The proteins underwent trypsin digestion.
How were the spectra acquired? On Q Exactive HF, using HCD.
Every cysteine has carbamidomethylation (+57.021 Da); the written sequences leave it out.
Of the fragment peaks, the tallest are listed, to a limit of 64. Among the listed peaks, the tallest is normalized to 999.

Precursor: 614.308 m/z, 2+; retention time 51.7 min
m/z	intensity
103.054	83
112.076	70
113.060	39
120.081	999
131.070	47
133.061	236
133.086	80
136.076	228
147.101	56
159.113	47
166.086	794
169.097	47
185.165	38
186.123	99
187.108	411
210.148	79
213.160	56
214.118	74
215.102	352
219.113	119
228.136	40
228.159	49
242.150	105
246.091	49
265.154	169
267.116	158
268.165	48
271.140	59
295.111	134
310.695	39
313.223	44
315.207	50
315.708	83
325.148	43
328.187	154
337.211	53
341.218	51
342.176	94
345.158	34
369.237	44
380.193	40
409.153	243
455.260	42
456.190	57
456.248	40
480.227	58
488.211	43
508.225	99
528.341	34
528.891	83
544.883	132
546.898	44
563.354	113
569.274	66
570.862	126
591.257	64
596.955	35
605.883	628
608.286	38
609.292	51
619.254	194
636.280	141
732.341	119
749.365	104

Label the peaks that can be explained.
y_1 166.086 | y_2 265.154 | b_2 295.111 | b_3 409.153 | b_4 508.225 | b_6 636.280 | b_7 749.365 | b_6-17 619.254 | b_7-17 732.341 | a_2 267.116 | a_4 480.227 | a_6 608.286 | internal IV-28 185.165 | internal NV-28 186.123 | internal VD-28 187.108 | internal IV 213.160 | internal NV 214.118 | internal VD 215.102 | internal VGA 228.136 | internal GAI 242.150 | internal MN 246.091 | internal NVG 271.140 | internal IVD 328.187 | internal VGAI 341.218 | internal NVGA 342.176 | internal MNV 345.158 | Imm-F 120.081 | Imm-Y 136.076

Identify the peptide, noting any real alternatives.
YMNVGAIVDVF - 99%

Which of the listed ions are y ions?
y1 and y2.